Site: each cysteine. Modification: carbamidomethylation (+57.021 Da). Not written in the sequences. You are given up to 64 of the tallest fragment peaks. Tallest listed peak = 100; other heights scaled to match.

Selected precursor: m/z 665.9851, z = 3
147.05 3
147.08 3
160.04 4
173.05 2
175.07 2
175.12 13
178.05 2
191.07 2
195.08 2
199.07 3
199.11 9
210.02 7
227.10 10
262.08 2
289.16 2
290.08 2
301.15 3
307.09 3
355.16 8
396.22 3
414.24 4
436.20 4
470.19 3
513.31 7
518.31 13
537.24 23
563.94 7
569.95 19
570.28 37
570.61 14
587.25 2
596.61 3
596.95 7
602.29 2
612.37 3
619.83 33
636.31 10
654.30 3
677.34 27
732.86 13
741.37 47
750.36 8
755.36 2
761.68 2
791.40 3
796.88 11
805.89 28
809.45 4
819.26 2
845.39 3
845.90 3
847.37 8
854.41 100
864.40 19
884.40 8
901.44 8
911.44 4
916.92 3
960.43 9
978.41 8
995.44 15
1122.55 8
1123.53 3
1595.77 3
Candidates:
1. SSNPEQDVCSAFRPFVR - 99%
Molecular formula: C85H130N26O28S
Monoisotopic mass: 1994.9269 Da
Precursor error: +3.3 ppm
Intensity explained: 62%
Cleavages seen: 8 of 16
Protein: Serine protease inhibitor Kazal-type 5 (SPINK5, Q9NQ38)
Peak assignments: a2 147.08, b2 175.07, y1 175.12, internal PE-CO 199.11, internal PE 227.10, internal PEQ 355.16, internal PEQD 470.19, y4 518.31, y14 3+ 569.95, y14 3+ isotope 570.28, y10 2+ 619.83, y11 2+ 677.34, y12-NH3 2+ 732.86, y12 2+ 741.37, y13-H2O 2+ 796.88, y13 2+ 805.89, y14-NH3 2+ 845.90, y14 2+ 854.41, y15 2+ 911.44, y9-NH3 1122.55
Apparently also in the isolation window: DGKLVVECVMNNVTCTR (3+), giving b2 173.05, b3 301.15, b4 414.24, b5 513.31, y4 537.24, b6 612.37, y5 636.31, y6 750.36, y7 864.40, b8 901.44, y8 995.44

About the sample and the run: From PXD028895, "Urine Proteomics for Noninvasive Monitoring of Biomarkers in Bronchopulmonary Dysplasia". Species sampled: Homo sapiens. Enzyme: trypsin. The spectra come from Q Exactive, and fragmentation was by HCD.